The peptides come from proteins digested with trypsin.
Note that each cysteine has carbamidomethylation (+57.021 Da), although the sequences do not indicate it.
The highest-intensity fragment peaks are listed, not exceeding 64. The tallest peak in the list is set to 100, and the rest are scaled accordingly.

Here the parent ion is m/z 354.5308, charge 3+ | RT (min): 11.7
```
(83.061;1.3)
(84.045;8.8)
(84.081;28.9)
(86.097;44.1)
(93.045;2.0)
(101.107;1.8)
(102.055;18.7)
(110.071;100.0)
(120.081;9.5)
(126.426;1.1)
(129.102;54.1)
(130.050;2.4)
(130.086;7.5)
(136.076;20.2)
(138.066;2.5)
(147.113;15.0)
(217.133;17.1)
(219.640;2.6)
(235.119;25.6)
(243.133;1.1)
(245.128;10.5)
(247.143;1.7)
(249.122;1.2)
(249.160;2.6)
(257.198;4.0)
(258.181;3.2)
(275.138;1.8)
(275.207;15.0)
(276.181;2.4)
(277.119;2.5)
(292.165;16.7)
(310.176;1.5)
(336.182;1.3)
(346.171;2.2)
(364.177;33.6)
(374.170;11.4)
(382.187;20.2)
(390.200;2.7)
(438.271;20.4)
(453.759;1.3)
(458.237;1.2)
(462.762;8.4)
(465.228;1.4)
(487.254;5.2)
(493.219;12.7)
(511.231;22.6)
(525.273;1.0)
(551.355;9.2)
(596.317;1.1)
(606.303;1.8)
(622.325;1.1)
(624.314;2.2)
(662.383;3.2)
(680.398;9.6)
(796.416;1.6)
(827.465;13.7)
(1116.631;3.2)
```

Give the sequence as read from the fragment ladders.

The precursor appears at m/z 354.5308 with charge 3+; its neutral mass is 1060.571 Da.

The y series is read from the C-terminus and starts from water plus a proton (19.018):
y1 147.113: +128.095 = K
y2 275.207: +128.094 = K
y3 438.271: +163.064 = Y
y4 551.355: +113.084 = L/I
y5 680.398: +129.043 = E
y6 827.465: +147.067 = F
Gap from the last y ion to MH+: 234.11 = a gap consistent with A + Y, or F + S, or H + P

b ladder, starting at 1.007 for a proton, read from the N-terminus:
b2 235.119: +234.112 = a gap consistent with A + Y, or F + S, or H + P
b3 382.187: +147.068 = F
b4 511.231: +129.044 = E
b5 624.314: +113.083 = L/I
Last b -> MH+ - H2O (whole peptide): 419.25 = residues left unassigned

Combined: [234.112 Da]FELYKK. These steps give only the mass of each gap. L is written for L/I.

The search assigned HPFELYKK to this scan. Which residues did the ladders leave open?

The gap of 234.112 is HP, calculated 234.112.
The peptide's calculated mass is 1060.571 Da.

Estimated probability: 0.99
Identified fragments:
y1 147.113
y2 275.207
y3 438.271
y3++ 219.640
y4 551.355
y4++ 276.181
y5 680.398
y6 827.465
y7++ 462.762
b2 235.119
b3 382.187
b4 511.231
b5 624.314
b7++ 458.237
y1-H2O 129.102
y1-NH3 130.086
y2-H2O 257.198
y2-NH3 258.181
y5-H2O 662.383
y7-H2O++ 453.759
b3-H2O 364.177
b4-H2O 493.219
b5-H2O 606.303
a5 596.317
int(PF-CO) 217.133
int(EL) 243.133
int(PF) 245.128
int(FE-CO) 249.122
int(FE) 277.119
int(YK) 292.165
int(PFE) 374.170
int(FEL) 390.200
int(PFEL) 487.254
imm(E-H2O) 84.045
imm(K-NH3) 84.081
imm(L/I) 86.097
imm(K) 101.107
imm(E) 102.055
imm(H) 110.071
imm(F) 120.081
imm(Y) 136.076